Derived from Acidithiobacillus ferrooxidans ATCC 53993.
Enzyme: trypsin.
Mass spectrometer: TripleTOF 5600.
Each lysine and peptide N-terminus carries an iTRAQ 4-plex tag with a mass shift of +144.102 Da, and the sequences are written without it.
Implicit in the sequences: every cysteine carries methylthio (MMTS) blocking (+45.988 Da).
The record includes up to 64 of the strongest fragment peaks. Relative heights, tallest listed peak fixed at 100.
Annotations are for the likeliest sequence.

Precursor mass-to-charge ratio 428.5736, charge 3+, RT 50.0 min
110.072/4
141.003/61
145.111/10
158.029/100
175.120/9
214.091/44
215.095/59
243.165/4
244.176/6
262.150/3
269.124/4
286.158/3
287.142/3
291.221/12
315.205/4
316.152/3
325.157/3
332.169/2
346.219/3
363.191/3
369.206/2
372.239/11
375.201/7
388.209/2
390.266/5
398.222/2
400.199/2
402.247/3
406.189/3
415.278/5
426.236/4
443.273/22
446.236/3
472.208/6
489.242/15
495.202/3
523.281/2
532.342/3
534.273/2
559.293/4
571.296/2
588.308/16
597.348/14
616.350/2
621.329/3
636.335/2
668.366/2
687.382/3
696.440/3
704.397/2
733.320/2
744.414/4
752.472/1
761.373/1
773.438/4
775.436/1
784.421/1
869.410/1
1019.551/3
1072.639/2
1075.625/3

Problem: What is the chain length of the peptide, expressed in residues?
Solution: Length: 11 residues.

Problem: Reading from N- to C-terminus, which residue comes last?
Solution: R, arginine.

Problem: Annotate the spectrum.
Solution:
- y1, 175.120
- y3, 375.201
- y4, 489.242
- y5, 588.308
- y6, 687.382
- y7, 744.414
- b1, 244.176
- b2, 372.239
- b3, 443.273
- b5, 597.348
- y4-NH3, 472.208
- a3, 415.278
- intact tag, 145.111

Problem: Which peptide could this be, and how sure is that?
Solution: {"VQAPGVVNAER": "99%"}

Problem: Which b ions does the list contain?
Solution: b1, b2, b3 and b5.

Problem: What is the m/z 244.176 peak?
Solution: Identity of m/z 244.176: b1 - the first residue (V), charge 1+.